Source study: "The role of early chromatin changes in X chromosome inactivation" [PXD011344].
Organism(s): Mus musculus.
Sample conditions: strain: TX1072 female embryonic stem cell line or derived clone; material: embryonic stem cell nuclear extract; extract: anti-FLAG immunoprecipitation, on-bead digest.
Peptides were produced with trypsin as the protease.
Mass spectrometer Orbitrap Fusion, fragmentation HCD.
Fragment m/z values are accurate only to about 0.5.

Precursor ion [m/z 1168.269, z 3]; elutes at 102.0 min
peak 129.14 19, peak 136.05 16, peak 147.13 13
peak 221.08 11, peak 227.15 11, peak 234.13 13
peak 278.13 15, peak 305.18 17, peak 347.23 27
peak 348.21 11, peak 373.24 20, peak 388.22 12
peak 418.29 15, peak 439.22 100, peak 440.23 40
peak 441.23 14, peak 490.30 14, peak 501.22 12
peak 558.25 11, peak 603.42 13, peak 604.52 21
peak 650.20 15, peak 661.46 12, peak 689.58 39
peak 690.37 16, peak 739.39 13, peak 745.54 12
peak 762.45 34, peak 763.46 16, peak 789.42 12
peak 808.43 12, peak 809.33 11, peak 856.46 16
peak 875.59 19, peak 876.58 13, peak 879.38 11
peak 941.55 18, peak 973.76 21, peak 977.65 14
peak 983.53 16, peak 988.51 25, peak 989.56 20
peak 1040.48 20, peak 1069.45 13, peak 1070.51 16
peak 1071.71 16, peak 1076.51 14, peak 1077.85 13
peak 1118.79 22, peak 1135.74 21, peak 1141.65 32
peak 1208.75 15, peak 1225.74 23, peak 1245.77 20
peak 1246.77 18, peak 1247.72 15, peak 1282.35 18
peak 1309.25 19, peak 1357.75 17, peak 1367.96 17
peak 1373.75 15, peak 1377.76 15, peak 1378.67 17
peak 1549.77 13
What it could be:
  GYVGLIWPHSGEIFPTSSSLQQELITNELASK selected as M+1 [0.80]
Precursor neutral mass: 3501.785 Da (M+1 peak)
Labelled peaks: [(147.13, "y1"), (234.13, "y2"), (305.18, "y3"), (418.29, "y4"), (661.46, "y6"), (762.45, "y7"), (875.59, "y8"), (988.51, "y9"), (1245.77, "y11"), (1373.75, "y12"), (973.76, "y18++"), (221.08, "b2"), (490.30, "b5"), (603.42, "b6"), (789.42, "b7"), (129.14, "y1-H2O"), (136.05, "imm Y"), (763.46, "y7 M+1"), (876.58, "y8 M+1"), (989.56, "y9 M+1"), (1246.77, "y11 M+1")]